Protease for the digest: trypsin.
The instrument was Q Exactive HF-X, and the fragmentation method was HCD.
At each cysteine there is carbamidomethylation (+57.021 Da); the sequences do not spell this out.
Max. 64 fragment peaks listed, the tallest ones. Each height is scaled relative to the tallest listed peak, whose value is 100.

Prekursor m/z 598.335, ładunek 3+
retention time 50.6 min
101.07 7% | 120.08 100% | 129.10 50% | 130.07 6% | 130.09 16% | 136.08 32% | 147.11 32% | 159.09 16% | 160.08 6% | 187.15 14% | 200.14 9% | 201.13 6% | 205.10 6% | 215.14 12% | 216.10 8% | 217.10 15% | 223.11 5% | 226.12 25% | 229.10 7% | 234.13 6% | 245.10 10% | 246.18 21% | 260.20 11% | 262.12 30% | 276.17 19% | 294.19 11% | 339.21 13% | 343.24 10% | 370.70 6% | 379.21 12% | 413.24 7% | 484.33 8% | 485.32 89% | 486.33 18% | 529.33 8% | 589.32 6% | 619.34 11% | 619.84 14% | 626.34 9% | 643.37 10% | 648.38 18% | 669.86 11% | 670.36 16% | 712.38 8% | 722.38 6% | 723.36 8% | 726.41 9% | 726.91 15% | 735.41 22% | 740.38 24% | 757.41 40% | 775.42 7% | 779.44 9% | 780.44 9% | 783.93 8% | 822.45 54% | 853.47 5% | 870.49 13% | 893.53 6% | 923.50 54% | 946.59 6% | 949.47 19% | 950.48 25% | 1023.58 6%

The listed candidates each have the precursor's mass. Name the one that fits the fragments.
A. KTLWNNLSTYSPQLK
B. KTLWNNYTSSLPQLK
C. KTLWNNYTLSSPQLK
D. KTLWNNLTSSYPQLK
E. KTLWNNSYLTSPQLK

KTLWNNLTSSYPQLK, choice D.

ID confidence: confident, 99%
Annotation:
101.07  immonium Q
129.10  y1-H2O
130.09  y1-NH3
136.08  immonium Y
147.11  y1
159.09  immonium W
187.15  TL-CO internal
215.14  TL internal
226.12  PQ internal
229.10  NN internal
260.20  y2
339.21  PQL internal
343.24  b3
370.70  b6-NH3^2
379.21  b6^2
485.32  y4
626.34  b5-NH3
643.37  b5
648.38  y5
735.41  y6
740.38  b6-NH3
757.41  b6
822.45  y7
853.47  b7-NH3
870.49  b7
923.50  y8